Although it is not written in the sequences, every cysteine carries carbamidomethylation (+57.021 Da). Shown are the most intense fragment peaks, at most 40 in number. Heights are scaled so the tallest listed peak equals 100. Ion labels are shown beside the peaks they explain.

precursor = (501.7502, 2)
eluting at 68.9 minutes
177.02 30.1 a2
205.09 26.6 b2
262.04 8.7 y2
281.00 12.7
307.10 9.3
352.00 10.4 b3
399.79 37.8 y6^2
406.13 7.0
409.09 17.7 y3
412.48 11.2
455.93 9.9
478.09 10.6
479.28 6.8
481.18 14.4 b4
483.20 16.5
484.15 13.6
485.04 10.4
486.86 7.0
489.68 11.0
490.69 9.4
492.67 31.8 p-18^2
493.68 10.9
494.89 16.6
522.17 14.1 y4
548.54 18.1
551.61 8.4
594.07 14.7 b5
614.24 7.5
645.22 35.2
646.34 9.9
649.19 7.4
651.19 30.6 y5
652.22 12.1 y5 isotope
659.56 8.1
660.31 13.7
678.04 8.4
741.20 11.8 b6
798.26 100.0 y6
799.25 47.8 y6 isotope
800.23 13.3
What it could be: {"GFFEIFDK": "firm, 99%"}
Modifications: none
Theoretical neutral mass: 1001.4858 Da
Precursor error: +0.0 ppm
Matched intensity: 58%
Cleavages seen: 5 of 7

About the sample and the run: Proteins were subjected to digestion with trypsin. MS/MS fragmentation: CID. MS2 resolution: low (0.5 m/z tolerance).